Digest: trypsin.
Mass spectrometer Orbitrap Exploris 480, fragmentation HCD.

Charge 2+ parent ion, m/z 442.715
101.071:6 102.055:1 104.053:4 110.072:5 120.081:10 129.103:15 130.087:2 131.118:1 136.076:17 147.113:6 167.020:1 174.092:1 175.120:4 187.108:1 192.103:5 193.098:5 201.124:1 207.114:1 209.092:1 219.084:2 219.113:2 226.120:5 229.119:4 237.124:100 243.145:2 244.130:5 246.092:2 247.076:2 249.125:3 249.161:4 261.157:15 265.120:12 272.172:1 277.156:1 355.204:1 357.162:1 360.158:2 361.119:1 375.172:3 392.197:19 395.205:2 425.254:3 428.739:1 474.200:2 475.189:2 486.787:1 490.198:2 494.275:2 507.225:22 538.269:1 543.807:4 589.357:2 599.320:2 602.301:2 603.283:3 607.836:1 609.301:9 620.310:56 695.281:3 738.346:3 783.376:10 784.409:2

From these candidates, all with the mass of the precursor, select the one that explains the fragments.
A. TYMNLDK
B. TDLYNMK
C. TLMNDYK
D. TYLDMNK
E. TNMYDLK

D = TYLDMNK. Matched b and y ions by option: 4 for A, 3 for B, 2 for C, 7 for D and 2 for E.

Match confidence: 0.99
Fragment ions: immonium M = 104.053, y1-H2O = 129.103, y1-NH3 = 130.087, immonium Y = 136.076, y1 = 147.113, LD-CO internal = 201.124, LD internal = 229.119, a2 = 237.124, y2-H2O = 243.145, y2-NH3 = 244.130, MN internal = 246.092, DM internal = 247.076, YL-CO internal = 249.161, y2 = 261.157, b2 = 265.120, YL internal = 277.156, LDM internal = 360.158, DMN internal = 361.119, y3-NH3 = 375.172, y3 = 392.197, LDMN internal = 474.200, y4-NH3 = 490.198, y4 = 507.225, y5-H2O = 602.301, y5-NH3 = 603.283, y5 = 620.310, y6 = 783.376